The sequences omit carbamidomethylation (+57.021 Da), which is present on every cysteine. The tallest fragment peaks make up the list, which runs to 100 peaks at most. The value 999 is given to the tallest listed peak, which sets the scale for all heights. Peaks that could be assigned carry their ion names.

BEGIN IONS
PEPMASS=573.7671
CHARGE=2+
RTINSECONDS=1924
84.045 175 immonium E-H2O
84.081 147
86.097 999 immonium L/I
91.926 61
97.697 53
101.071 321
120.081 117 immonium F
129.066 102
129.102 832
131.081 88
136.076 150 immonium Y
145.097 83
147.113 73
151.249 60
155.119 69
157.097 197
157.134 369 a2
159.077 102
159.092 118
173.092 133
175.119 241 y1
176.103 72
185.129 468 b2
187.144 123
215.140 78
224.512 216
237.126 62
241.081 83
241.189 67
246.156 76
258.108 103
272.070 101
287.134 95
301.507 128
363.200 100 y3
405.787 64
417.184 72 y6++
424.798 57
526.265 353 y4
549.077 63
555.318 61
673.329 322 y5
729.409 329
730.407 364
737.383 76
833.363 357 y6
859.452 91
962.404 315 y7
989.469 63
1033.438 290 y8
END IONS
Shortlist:
- IAECFYTSR (confidence 99%)
PTMs: only the fixed ones
Chemical formula: C50H75N13O16S
Monoisotopic mass: 1145.5175 Da
Mass error: +1.8 ppm
Cleavages seen: 7 of 8
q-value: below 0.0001
From protein: Pyruvate dehydrogenase E1 component (aceE, A0ABY6I4F2)
Neutral mass: 1145.520 Da
Residues the ladder does not order: T7-S8

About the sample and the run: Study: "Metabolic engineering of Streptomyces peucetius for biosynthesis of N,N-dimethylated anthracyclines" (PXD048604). Sample organism: Streptomyces peucetius subsp. caesius. Enzyme used for proteolysis: trypsin. Instrument used: Q Exactive HF. Fragmentation used: HCD.